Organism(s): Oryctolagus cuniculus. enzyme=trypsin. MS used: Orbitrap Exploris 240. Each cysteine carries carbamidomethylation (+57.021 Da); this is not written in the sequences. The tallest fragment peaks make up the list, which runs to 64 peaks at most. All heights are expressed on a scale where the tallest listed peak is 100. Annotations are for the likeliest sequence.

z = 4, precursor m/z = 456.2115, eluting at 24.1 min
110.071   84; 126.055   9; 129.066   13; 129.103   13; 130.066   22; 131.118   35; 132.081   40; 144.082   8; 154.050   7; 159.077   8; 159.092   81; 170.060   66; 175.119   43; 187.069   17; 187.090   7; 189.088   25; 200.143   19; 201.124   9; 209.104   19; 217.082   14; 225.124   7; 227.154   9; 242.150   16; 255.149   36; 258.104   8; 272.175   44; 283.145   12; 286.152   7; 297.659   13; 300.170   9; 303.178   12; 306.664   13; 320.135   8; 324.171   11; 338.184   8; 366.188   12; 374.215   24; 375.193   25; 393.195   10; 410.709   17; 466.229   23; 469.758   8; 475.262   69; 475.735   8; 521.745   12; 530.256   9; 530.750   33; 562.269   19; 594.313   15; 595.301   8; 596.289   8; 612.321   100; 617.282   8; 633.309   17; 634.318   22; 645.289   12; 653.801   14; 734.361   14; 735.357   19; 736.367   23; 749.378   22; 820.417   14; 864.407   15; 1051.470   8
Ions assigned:
175.119	y(1)
303.178	y(2)
374.215	y(3)
475.262	y(4)
612.321	y(5)
306.664	y(5)++
749.378	y(6)
375.193	y(6)++
820.417	y(7)
410.709	y(7)++
596.289	y(10)++
653.801	y(11)++
300.170	b(2)
286.152	y(2)-NH3
594.313	y(5)-H2O
297.659	y(5)-H2O++
366.188	y(6)-H2O++
466.229	y(8)-H2O++
530.256	y(9)-H2O++
530.750	y(9)-NH3++
645.289	y(11)-NH3++
272.175	a(2)
189.088	internal SE-CO
201.124	internal LS
209.104	internal AH
217.082	internal SE
110.071	H immonium
159.092	W immonium
Top hit: WLSEDNQEAHHTAQR
Confidence in the match: confident
Mods: none | Molecular formula: C76H112N26O27 | Precursor error: -1.2 ppm | Matched intensity: 57% | Cleavages seen: 10 of 14 | From protein: Alpha-2-macroglobulin (A2M, G1SQ70)